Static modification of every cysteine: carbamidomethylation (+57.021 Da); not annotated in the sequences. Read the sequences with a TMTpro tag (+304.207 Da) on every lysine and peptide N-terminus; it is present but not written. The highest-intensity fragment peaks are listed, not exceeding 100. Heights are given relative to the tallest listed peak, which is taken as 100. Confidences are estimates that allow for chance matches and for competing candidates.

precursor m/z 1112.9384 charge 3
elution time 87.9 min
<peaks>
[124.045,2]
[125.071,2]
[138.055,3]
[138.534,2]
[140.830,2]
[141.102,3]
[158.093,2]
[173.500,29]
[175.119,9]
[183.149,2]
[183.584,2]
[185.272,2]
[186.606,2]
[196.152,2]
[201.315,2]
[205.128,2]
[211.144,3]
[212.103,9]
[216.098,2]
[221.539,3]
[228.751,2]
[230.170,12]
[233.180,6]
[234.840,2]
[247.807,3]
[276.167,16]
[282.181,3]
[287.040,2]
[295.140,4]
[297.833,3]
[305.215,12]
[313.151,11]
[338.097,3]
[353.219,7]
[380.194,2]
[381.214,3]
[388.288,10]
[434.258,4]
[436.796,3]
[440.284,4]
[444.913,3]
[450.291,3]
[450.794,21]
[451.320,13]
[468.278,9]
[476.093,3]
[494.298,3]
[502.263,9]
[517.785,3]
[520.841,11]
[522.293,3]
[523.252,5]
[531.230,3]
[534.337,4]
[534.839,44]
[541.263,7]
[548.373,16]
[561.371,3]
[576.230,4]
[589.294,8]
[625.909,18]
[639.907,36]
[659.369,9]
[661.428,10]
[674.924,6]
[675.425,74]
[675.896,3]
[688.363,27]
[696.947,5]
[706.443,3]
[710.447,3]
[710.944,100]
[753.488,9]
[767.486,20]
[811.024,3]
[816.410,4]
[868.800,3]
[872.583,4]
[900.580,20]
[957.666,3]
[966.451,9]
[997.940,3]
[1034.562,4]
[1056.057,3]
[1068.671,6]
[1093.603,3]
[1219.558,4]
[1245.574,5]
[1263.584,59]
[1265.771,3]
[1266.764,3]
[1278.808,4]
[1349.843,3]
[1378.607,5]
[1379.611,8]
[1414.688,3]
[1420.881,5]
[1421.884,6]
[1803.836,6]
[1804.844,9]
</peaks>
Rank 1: YKPAPLAALPNTLDPAEYDVSPETR
Chance of being right: 99%
Elemental formula: C139[13C]14H240N32[15N]4O46
Mass error: +1.1 ppm
Share of listed intensity explained: 67%
Stretches of unproven order: P3-A4, P5-L6, P10-L13, P15-E17, Y18-D19, P22-E23
Matched peaks: 175.119 y1, 276.167 y2, 502.263 y4, 589.294 y5, 688.363 y6, 966.451 y8, 1263.584 y11, 1378.607 y12, 1803.836 y16, 468.278 b1, 900.580 b2, 450.794 b2^2+, 1068.671 b4, 534.839 b4^2+, 1278.808 b6, 639.907 b6^2+, 1349.843 b7, 675.425 b7^2+, 1420.881 b8, 710.944 b8^2+, 767.486 b9^2+, 158.093 y1-17, 1245.574 y11-18, 440.284 a1, 872.583 a2, 183.149 int. PL-28, 211.144 int. PL, 212.103 int. PN, 216.098 int. NT, 282.181 int. APL, 295.140 int. PNT-18, 313.151 int. PNT, 353.219 int. APLA, 541.263 int. PNTLD, 576.230 int. PAEYD, 305.215 tag ion, 1379.611 y12 13C, 1421.884 b8 13C, 1804.844 y16 13C

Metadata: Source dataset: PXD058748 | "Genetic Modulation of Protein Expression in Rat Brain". Derived from Rattus norvegicus. enzyme=trypsin. Instrument: Orbitrap Fusion (fragmentation by HCD).